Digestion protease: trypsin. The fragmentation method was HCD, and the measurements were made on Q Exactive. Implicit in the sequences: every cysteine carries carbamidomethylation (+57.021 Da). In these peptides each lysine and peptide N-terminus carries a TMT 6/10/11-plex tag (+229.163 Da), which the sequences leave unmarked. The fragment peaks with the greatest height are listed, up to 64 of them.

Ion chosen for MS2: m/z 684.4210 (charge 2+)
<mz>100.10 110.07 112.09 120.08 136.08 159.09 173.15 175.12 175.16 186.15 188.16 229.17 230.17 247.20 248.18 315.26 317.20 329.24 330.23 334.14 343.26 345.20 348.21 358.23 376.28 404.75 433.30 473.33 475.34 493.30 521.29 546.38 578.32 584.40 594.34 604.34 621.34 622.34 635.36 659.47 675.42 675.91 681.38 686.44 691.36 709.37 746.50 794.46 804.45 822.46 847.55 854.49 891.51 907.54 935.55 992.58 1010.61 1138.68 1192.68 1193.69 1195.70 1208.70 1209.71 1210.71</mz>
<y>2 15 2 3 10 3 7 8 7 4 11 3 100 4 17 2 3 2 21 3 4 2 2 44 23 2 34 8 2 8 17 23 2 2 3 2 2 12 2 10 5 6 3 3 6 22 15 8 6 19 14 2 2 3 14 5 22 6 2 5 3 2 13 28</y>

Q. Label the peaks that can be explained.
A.
376.28 → y1
433.30 → y2
546.38 → y3
659.47 → y4
330.23 → y4^2
746.50 → y5
847.55 → y6
1010.61 → y7
358.23 → b1
521.29 → b2
622.34 → b3
709.37 → b4
822.46 → b5
935.55 → b6
604.34 → b3-H2O
691.36 → b4-H2O
804.45 → b5-H2O
493.30 → a2
594.34 → a3
681.38 → a4
794.46 → a5
675.42 → precursor-H2O^2
675.91 → precursor-NH3^2
136.08 → Y immonium
230.17 → cleaved tag

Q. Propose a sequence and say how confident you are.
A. QYTSLLGK 99%

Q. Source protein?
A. Diablo IAP-binding mitochondrial protein (DIABLO, Q9NR28), residues 116 to 123.

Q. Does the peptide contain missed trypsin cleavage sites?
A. Zero missed sites.

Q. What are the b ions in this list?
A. b1, b2, b3, b4, b5 and b6.